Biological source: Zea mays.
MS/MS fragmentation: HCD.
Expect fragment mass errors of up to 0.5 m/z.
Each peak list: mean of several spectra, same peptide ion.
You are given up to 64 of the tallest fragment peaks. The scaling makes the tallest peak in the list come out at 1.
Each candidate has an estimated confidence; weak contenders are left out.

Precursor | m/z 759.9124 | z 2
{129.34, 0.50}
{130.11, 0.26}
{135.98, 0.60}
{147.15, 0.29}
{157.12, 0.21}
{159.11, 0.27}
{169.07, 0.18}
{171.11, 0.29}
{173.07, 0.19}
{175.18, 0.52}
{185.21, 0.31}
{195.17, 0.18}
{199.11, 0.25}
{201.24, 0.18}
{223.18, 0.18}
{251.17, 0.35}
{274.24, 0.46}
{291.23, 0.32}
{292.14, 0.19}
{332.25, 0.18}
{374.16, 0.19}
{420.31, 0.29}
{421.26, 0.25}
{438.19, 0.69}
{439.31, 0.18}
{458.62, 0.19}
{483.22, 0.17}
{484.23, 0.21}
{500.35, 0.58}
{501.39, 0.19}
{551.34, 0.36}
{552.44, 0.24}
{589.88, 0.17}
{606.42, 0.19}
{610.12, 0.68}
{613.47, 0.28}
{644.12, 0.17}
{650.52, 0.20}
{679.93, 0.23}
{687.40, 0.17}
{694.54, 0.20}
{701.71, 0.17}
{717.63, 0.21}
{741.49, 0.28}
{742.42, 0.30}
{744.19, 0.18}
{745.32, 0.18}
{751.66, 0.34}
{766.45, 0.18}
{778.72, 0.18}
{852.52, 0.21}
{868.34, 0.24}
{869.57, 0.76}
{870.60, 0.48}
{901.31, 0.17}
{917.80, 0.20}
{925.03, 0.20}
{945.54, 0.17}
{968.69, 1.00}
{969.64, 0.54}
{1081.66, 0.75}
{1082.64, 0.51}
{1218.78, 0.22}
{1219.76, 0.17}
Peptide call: NWHLVQQIPEVR [secure, 99%]
Modified residues: none | Chemical formula: C69H107N21O18 | Bond coverage: 9 of 11 | Order taken from the database: N1-W2, P9-E10
Marked peaks: {"y1": 175.18, "y2": 274.24, "y4": 500.35, "y5": 613.47, "y6": 741.49, "y7": 869.57, "y8": 968.69, "y9": 1081.66, "y10": 1218.78, "y10++": 610.12, "b3": 438.19, "b4": 551.34, "b5": 650.52, "y1-H2O": 157.12, "y7-NH3": 852.52, "b3-H2O": 420.31, "imm. W": 159.11, "b3 13C": 439.31, "y4 13C": 501.39, "y7 13C": 870.60, "y8 13C": 969.64, "y9 13C": 1082.64, "y10 13C": 1219.76}